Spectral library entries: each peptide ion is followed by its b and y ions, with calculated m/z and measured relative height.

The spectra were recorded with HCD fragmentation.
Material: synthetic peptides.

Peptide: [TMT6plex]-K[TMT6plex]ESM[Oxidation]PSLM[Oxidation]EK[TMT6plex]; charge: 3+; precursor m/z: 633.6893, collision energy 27
294.218	3	b1^2+
358.739	29	b2^2+
376.276	23	y1
383.223	6	y4^2+
402.255	17	b3^2+
475.265	51	y6^2+
475.773	100	b4^2+
505.318	23	y2
524.299	6	b5^2+
567.815	51	b6^2+
624.357	54	b7^2+
652.354	34	y3
697.875	9	b8^2+
762.396	9	b9^2+
765.438	11	y4
949.523	17	y6
950.538	20	b4

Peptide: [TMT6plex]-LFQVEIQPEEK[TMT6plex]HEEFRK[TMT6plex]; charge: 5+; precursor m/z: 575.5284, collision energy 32
266.692	2	y2^2+
340.226	41	y3^2+
343.254	86	b1
358.868	1	y6^3+
376.276	28	y1
404.748	17	y4^2+
469.269	6	y5^2+
477.954	18	y7^3+
490.323	100	b2
520.968	19	y8^3+
532.377	1	y2
537.798	17	y6^2+
563.982	14	y9^3+

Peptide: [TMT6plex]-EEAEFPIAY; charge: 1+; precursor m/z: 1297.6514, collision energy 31
359.213	8	b1
463.255	4	y4
488.255	18	b2
559.292	19	b3
610.324	2	y5
688.335	100	b4
835.404	74	b5
932.456	15	b6
1045.540	16	b7
1116.578	9	b8

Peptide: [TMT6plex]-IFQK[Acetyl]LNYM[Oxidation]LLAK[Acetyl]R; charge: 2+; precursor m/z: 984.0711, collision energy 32
175.119	40	y1
343.254	100	b1
345.224	8	y2
416.262	20	y3
490.323	38	b2
529.346	9	y4
589.842	14	b7^2+
590.331	16	y9^2+
618.381	32	b3
642.430	11	y5
788.487	36	b4
901.571	25	b5
1015.614	17	b6
1066.571	7	y8
1178.677	10	b7
1179.655	22	y9

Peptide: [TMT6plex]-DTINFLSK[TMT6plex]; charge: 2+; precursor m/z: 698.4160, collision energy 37
345.197	90	b1
376.276	59	y1
419.255	7	y5^2+
446.245	100	b2
463.308	97	y2
559.329	51	b3
576.392	59	y3
673.372	100	b4
723.460	46	y4
820.440	81	b5
837.503	68	y5
933.524	47	b6
950.587	22	y6
1020.556	20	b7
1051.635	29	y7

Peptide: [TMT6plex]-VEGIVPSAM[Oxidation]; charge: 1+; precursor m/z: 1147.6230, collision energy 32
166.053	1	y1
237.090	2	y2
329.239	8	b1
421.175	11	y4
458.281	12	b2
515.303	24	b3
520.244	3	y5
628.387	88	b4
727.455	100	b5
824.508	1	b6
911.540	7	b7
982.577	5	b8

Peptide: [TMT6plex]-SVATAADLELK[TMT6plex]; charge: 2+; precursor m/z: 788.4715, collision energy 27
317.202	38	b1
376.276	99	y1
416.271	55	b2
487.308	61	b3
489.360	64	y2
588.355	47	b4
618.402	30	y3
659.393	52	b5
730.430	23	b6
731.486	93	y4
845.457	100	b7
917.551	38	y6
958.541	23	b8
988.588	23	y7
1087.583	37	b9
1089.635	38	y8
1160.672	41	y9
1200.667	22	b10
1259.741	15	y10

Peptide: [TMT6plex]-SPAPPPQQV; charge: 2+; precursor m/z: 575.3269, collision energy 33
246.145	8	y2
317.202	7	b1
471.256	4	y4
485.292	100	b3
568.309	11	y5
582.345	11	b4
665.362	13	y6
679.398	2	b5
904.509	14	b7

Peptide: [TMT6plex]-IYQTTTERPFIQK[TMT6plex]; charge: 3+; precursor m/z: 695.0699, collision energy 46
343.254	100	b1
376.276	53	y1
504.334	51	y2
506.318	56	b2
509.324	4	y6^2+
617.418	28	y3
634.376	47	b3
735.424	21	b4
764.487	12	y4
789.446	2	y11^2+
790.438	3	b11^2+
836.472	10	b5
861.540	35	y5
937.519	4	b6
1066.562	7	b7

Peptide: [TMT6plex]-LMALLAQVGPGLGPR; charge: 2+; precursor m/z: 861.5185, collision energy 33
175.119	5	y1
272.172	6	y2
329.193	16	y3
343.254	100	b1
442.277	4	y4
474.295	63	b2
499.299	1	y5
545.332	73	b3
596.352	17	y6
653.373	45	y7
658.416	70	b4
752.441	19	y8
771.500	50	b5
842.537	31	b6
880.500	25	y9
951.537	45	y10
970.596	22	b7
1064.621	32	y11
1069.664	16	b8
1126.686	10	b9
1177.705	18	y12
1248.742	21	y13
1280.760	2	b11
1379.783	28	y14
1393.844	2	b12
1450.865	1	b13